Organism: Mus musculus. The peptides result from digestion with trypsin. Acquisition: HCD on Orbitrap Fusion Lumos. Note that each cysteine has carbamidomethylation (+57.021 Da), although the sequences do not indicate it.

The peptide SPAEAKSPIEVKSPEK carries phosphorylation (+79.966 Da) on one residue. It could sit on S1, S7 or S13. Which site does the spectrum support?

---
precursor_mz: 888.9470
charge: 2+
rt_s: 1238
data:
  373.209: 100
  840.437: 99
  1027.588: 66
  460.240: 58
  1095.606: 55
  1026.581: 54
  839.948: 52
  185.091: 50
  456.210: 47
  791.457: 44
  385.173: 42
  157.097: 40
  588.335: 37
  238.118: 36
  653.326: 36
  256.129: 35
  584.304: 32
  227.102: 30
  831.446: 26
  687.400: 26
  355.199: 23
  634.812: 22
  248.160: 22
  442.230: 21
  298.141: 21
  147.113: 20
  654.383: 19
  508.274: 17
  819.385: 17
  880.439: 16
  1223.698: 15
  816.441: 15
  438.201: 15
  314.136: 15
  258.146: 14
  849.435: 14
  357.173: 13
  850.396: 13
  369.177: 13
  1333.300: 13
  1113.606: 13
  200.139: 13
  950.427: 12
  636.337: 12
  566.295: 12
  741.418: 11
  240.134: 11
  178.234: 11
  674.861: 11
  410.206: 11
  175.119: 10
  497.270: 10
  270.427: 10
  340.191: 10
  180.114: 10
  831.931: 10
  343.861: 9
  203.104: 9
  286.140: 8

S7 is the site: SPAEAKS(+79.97)PIEVKSPEK. Checked against b2 at 185.091, b4 at 385.173 and b5 at 456.210: S7 fits, no fit for S1. S7 fits y4 at 460.240, y5 at 588.335 and y9 at 1026.581; the alternative, S13, fails to.

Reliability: 0.99
Assignments: 373.21: y3; 1027.59: y9 iso1; 460.24: y4; 1095.61: y10-H3PO4; 1026.58: y9; 839.95: precursor-H3PO4^2+; 185.09: b2; 456.21: b5; 385.17: b4; 157.10: a2; 588.34: y5; 238.12: b3-H2O; 653.33: b7-H3PO4; 256.13: b3; 584.30: b6; 227.10: int. PE; 687.40: y6; 355.20: y3-H2O; 442.23: y4-H2O; 298.14: int. PAE; 147.11: y1; 654.38: int. PIEVKS; 880.44: precursor-NH3^2+; 1223.70: y11-H3PO4; 816.44: y7; 438.20: b5-H2O; 314.14: int. SPE; 258.15: y2-H2O; 369.18: int. PAEA; 200.14: int. AK; 566.30: b6-H2O; 497.27: int. PAEAK